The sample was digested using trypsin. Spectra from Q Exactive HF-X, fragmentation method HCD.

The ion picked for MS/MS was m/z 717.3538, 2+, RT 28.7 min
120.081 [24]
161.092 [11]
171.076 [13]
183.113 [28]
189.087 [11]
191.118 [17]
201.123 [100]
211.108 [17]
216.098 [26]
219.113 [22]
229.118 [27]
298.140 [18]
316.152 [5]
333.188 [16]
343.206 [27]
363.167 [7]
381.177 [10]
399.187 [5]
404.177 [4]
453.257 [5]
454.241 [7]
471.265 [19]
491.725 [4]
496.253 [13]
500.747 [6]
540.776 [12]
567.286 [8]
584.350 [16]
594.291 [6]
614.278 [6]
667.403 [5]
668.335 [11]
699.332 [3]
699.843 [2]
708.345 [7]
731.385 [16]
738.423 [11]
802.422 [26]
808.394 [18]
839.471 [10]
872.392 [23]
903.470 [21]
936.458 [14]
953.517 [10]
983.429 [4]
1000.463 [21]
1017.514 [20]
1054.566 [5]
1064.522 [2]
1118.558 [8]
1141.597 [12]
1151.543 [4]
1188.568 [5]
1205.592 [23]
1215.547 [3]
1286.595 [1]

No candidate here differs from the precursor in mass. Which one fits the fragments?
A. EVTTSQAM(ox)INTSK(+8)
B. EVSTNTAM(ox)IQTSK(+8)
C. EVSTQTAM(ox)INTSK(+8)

Final answer: B, EVSTNTAM(ox)IQTSK(+8). Series b and y, matched ions: 3 for A, 11 for B and 6 for C.

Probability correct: 0.99
Identified fragments: 201.123 a2, 229.118 b2, 343.206 y3, 216.098 internal TN, 802.422 y7, 1205.592 y11, 903.470 y8, 1017.514 y9, 471.265 y4, 298.140 b3-H2O, 211.108 b2-H2O, 731.385 y6, 584.350 y5, 171.076 internal ST-H2O, 1141.597 y11-CH4SO, 189.087 internal ST, 161.092 internal ST-CO, 738.423 y7-CH4SO, 839.471 y8-CH4SO, 953.517 y9-CH4SO, 1118.558 y10, 454.241 y4-NH3, 708.345 p-H2O 2+, 594.291 y11-H2O 2+, 500.747 y9-NH3 2+, 614.278 b6-H2O, 1188.568 y11-NH3, 1054.566 y10-CH4SO, 316.152 b3, 453.257 y4-H2O, 399.187 b4-H2O, 404.177 internal STNT